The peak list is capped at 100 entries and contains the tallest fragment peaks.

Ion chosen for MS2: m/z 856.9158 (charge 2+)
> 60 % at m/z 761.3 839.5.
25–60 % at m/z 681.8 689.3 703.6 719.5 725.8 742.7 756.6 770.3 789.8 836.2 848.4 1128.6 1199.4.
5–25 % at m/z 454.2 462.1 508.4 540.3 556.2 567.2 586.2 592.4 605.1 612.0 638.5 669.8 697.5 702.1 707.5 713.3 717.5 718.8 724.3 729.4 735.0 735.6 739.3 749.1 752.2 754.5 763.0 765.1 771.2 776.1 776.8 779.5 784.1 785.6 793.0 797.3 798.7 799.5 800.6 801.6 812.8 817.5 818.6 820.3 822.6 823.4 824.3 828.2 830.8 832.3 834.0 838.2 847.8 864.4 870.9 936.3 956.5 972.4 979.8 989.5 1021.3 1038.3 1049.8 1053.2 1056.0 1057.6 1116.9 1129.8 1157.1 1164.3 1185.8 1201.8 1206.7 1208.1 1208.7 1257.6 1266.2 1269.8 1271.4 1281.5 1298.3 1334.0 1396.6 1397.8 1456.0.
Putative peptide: GLSGQAAADAFNTAVAAGV + a sodium ion in place of a proton (+21.982 Da) (site open) - uncertain, 40%
Neutral mass: 1711.817 Da
Interpreted peaks: 567.2: b7-H2O+, 847.8: prec-H2O++, 864.4: b10+, 1057.6: y11+, 1128.6: y12+, 1199.4: y13+, 1396.6: b15+, 1397.8: b15+ isotope

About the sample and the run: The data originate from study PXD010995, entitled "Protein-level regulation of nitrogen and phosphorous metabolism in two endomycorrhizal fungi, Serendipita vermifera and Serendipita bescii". Sample origin: Serendipita vermifera MAFF 305830. Recorded for this sample: method: 2D LC-MS/MS, LTQ Orbitrap. Cleavage enzyme: trypsin. Low-resolution MS/MS; allow 0.5 m/z on fragment masses.